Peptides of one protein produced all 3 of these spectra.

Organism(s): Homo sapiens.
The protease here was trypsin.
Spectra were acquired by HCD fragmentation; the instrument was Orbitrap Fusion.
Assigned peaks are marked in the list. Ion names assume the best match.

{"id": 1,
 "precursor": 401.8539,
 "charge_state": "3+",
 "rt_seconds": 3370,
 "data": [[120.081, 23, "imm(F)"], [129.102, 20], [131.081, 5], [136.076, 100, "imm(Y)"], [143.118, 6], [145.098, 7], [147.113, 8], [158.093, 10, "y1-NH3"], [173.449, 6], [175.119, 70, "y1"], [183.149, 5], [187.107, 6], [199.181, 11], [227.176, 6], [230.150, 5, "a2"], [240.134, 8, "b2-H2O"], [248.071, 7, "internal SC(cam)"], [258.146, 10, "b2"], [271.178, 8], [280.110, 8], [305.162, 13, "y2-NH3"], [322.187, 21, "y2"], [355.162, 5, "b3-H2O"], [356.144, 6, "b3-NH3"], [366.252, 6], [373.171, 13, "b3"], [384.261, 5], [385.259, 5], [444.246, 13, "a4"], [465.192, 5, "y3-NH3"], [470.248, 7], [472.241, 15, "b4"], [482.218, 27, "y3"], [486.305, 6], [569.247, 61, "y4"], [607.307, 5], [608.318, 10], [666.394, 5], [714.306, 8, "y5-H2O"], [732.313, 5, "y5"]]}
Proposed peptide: KEDVYSC(cam)FR, confident

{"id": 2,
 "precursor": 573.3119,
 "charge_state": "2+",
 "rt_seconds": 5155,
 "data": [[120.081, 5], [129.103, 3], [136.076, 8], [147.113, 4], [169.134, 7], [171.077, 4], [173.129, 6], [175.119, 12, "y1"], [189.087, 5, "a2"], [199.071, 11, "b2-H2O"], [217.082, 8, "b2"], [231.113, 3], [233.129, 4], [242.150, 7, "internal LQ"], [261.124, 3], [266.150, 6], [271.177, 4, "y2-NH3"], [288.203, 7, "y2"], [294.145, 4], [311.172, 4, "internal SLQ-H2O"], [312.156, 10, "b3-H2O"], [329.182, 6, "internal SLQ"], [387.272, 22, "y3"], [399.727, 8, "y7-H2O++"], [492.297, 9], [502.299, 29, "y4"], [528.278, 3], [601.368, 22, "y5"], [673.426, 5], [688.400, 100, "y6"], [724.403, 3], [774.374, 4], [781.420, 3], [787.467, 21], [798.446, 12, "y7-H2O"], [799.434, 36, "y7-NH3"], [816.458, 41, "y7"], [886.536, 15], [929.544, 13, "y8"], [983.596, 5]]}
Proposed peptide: ESLQSVDVLR, confident
Further peaks fit a co-eluting peptide: YPVNSVNILK (2+, m/z 573.83): y1 147.113, b2 261.124, y6 673.426, b7 774.374, y7 787.467, y8 886.536, y9 983.596

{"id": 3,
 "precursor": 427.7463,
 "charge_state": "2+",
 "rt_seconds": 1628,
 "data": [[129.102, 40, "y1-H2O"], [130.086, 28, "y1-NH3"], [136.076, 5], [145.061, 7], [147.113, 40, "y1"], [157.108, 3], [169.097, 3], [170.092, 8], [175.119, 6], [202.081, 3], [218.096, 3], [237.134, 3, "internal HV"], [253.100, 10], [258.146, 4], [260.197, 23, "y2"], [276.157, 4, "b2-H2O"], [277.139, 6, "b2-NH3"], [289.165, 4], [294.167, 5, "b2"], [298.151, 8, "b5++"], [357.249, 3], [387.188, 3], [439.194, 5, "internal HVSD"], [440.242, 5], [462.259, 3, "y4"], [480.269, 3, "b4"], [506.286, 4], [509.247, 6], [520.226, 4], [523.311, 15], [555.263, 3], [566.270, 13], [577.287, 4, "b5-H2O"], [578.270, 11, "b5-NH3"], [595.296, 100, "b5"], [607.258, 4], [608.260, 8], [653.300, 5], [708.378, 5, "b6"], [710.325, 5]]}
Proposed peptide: RHVSDLK, confident

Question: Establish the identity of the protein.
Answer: Dihydroxyacetone phosphate acyltransferase (GNPAT, O15228).

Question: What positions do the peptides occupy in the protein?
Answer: RHVSDLK (43-49), ESLQSVDVLR (91-100), KEDVYSCFR (507-515).

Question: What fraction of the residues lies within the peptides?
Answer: The peptides cover 26 of the 680 residues, i.e. 4%.